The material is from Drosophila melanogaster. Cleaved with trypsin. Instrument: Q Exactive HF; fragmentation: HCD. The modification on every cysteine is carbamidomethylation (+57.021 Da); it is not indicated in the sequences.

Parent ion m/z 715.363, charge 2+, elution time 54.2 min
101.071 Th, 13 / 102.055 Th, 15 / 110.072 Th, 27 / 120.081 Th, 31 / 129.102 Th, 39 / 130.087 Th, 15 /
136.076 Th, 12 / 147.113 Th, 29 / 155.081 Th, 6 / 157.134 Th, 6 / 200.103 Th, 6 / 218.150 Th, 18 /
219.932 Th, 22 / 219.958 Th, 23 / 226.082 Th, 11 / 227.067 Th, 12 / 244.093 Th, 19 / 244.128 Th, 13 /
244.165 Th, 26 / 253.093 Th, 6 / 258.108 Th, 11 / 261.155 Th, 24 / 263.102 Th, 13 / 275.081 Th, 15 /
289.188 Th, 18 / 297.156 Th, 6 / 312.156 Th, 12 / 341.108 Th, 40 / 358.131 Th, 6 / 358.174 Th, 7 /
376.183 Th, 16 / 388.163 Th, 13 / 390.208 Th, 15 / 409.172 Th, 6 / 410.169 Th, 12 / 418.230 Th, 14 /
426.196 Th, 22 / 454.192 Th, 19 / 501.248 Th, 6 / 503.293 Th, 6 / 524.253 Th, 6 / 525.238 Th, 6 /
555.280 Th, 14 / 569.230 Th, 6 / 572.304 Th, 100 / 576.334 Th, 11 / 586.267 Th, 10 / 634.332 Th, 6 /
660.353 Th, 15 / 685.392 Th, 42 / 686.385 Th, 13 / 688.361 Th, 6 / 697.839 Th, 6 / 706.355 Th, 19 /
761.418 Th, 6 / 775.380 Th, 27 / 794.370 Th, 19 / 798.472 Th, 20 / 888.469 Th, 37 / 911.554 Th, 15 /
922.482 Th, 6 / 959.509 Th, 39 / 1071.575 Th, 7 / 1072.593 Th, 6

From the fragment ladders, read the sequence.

With m/z 715.363 and charge 2+, the precursor has a neutral mass of 1428.711 Da.

From a start of water plus a proton (19.018), the y ions read from the C-terminal end:
y1 147.113: +128.095 = K
y2 218.150: +71.037 = A
y3 289.188: +71.038 = A
y4 418.230: +129.042 = E
y6 660.353: +242.123 = maybe E + L/I, or K + N; order not shown
y7 775.380: +115.027 = D
y8 888.469: +113.089 = L/I
y9 959.509: +71.040 = A
y10 1072.593: +113.084 = L/I
Last y -> MH+ (whole peptide): 357.13 = residues not identified by this step

b ladder from the N-terminus, baseline proton = 1.007:
b2 244.093: +243.086 = maybe D + Q, or E + N, or G + W; order not shown
b3 358.131: +114.038 = N

What the steps support is [243.086]NLALD[242.123]EAAK; they leave the rest open. Mass does not tell L from I, so L stands for either.

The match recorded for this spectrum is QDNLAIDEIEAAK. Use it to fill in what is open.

The gap of 243.086 is QD, calculated 243.086.
The gap of 242.123 is EI, calculated 242.127.
Whole peptide: calculated 1428.710 Da, measured 1428.711.

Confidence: very high
Matched peaks: y1 +K (147.113), y2 +A (218.150), y3 +A (289.188), y4 +E (418.230), y6 +EI (660.353), y7 +D (775.380), y8 +I (888.469), y9 +A (959.509), y10 +L (1072.593), b2 +QD (244.093), b3 +N (358.131), y1-H2O (129.102), y1-NH3 (130.087), b2-H2O (226.082), b2-NH3 (227.067), b3-NH3 (341.108), b4-NH3 (454.192), b5-H2O (524.253), b5-NH3 (525.238), a1 (101.071), parent-H2O^2 (706.355), Imm-E (102.055)
Probable co-eluting peptide: SGVNCLILPVDNK (2+), giving b3 (244.128), y2 (261.155), b4 (358.174), y3 (376.183), y5 (572.304), y6 (685.392), y7 (798.472), y8 (911.554)